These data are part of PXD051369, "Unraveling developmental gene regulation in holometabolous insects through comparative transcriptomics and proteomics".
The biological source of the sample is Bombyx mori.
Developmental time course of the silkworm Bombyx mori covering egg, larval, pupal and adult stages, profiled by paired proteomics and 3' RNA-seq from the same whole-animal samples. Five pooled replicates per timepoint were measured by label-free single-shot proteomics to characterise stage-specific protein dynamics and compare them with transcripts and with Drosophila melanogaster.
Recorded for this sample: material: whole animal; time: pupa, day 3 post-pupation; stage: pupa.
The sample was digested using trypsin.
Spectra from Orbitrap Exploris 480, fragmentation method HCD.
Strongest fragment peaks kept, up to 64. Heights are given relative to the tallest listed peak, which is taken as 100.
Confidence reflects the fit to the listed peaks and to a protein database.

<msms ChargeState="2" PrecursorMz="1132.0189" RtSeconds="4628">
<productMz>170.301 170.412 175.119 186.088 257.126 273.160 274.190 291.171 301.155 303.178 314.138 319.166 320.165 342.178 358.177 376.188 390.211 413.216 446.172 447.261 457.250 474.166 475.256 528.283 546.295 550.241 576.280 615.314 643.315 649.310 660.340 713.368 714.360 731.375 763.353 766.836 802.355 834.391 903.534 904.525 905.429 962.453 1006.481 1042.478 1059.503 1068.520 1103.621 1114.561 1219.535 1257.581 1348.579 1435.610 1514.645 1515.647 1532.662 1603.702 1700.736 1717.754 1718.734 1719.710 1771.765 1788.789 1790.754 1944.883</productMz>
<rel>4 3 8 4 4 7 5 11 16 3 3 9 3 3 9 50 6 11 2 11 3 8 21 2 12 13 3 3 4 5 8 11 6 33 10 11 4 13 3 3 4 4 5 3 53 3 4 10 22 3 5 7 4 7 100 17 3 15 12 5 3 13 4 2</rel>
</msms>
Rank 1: [+42.0106]-LYGVANAPSEC[+57.0215]PGAANVC[+57.0215]SQR, probability 35%
Precursor neutral mass: 2262.023 Da
Labelled peaks: 175.12 (y(1)+); 303.18 (y(2)+); 390.21 (y(3)+); 550.24 (y(4)+); 649.31 (y(5)+); 763.35 (y(6)+); 834.39 (y(7)+); 905.43 (y(8)+); 962.45 (y(9)+); 1059.50 (y(10)+); 1219.54 (y(11)+); 1348.58 (y(12)+); 1435.61 (y(13)+); 1532.66 (y(14)+); 766.84 (y(14)++); 1603.70 (y(15)+); 802.36 (y(15)++); 1717.75 (y(16)+); 1788.79 (y(17)+); 1944.88 (y(19)+); 319.17 (b(2)+); 376.19 (b(3)+); 475.26 (b(4)+); 546.30 (b(5)+); 660.34 (b(6)+); 731.38 (b(7)+); 1042.48 (y(10)-NH3+); 1514.65 (y(14)-H2O+); 1515.65 (y(14)-NH3+); 1771.77 (y(17)-NH3+); 301.16 (b(2)-H2O+); 358.18 (b(3)-H2O+); 457.25 (b(4)-H2O+); 528.28 (b(5)-H2O+); 643.32 (b(6)-NH3+); 713.37 (b(7)-H2O+); 291.17 (a(2)+); 447.26 (a(4)+); 186.09 (internal AN); 257.13 (internal ANA); 314.14 (internal PSE); 342.18 (internal GVAN); 474.17 (internal PSEC[+57.0215])